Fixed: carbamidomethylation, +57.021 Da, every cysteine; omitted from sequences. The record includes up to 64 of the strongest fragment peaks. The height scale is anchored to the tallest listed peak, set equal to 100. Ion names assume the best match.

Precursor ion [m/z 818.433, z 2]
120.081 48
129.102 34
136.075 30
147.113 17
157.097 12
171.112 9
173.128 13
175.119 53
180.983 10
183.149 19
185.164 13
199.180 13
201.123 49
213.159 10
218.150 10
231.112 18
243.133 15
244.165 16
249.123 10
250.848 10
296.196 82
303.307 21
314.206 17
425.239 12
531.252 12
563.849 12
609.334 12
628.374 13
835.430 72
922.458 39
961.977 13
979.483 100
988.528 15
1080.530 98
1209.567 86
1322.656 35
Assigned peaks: y1 = 175.119; y5 = 609.334; y7 = 835.430; y8 = 922.458; y9 = 979.483; y10 = 1080.530; y11 = 1209.567; y12 = 1322.656; b2 = 201.123; b3 = 314.206; b3-H2O = 296.196; a2 = 173.128; int. AV = 171.112; int. LE = 243.133; Imm-Y = 136.075
Shortlist:
1. LSILETGSPEYAVTR [99%]
PTMs: none | Theoretical neutral mass: 1634.8516 Da | Intensity explained: 68% | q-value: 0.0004

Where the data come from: The protease here was trypsin. Run on Q Exactive HF.